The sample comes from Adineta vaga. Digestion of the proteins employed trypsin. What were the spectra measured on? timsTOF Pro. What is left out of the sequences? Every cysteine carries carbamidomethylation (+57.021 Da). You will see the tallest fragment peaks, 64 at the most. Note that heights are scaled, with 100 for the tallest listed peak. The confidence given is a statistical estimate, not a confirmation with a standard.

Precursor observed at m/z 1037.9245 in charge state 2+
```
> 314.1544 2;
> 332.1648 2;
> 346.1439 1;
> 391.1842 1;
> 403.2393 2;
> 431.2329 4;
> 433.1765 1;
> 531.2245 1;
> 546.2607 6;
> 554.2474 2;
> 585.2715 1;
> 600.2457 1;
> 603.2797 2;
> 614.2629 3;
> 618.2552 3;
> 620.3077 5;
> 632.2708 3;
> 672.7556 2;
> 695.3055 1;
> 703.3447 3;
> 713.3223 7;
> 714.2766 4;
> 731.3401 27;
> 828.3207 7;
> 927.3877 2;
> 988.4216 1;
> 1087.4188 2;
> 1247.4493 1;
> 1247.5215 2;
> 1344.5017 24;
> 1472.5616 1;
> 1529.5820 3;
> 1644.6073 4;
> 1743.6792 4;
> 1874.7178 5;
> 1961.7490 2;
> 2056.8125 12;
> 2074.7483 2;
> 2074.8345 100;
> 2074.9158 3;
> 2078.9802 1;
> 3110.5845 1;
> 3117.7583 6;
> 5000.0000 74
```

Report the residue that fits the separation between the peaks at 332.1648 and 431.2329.
A residue mass of 99.0684, that of valine (V), matches the observed gap of 99.0681.

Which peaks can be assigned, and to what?
314.15 is b3-H2O, 332.16 is b3, 346.14 is int(MVD), 391.18 is y3, 403.24 is a4, 431.23 is b4, 433.18 is int(SMVD), 546.26 is b5, 554.25 is y4, 585.27 is b6-H2O, 603.28 is b6, 672.76 is y10++, 703.34 is a7, 713.32 is b7-H2O, 714.28 is y5, 731.34 is b7, 828.32 is y6, 927.39 is y7, 988.42 is b9, 1087.42 is y8, 1247.45 is y9, 1247.52 is b11, 1344.50 is y10, 1472.56 is y11, 1529.58 is y12, 1644.61 is y13, 1743.68 is y14, 1874.72 is y15, 1961.75 is y16, 2074.83 is precursor

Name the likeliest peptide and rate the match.
* ISMVDGQPCCVNCYEDK (0.99)

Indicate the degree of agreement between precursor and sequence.
Theory gives m/z 1037.9205; the error is then +3.9 ppm.